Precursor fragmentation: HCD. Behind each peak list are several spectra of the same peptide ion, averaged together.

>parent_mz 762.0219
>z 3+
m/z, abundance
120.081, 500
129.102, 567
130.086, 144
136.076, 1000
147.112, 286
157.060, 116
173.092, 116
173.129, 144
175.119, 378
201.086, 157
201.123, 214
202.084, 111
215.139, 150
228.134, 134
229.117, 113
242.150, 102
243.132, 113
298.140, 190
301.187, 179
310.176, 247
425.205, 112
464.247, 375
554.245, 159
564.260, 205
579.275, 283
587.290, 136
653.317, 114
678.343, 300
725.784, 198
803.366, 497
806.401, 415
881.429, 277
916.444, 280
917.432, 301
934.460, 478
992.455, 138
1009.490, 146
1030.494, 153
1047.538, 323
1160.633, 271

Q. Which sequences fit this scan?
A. RTSQNSELNNMQDLVEDYK
Match confidence: secure

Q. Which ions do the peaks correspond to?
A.
  136.076 Y immonium
  129.102 y(1)-H2O
  803.366 b(7)
  917.432 b(8) 13C
  147.112 y(1)
  916.444 b(8)
  881.429 y(7)
  310.176 y(2)
  564.260 b(10)-NH3^2
  554.245 y(4)
  1030.494 b(9)
  1009.490 y(8)
  130.086 y(1)-NH3
  992.455 y(8)-NH3
  587.290 b(5)
  653.317 y(5)
  425.205 y(3)

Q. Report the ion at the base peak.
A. The peak at m/z 136.076 is Y immonium: the immonium ion of tyrosine.

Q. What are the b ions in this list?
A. b5, b7, b8 and b9.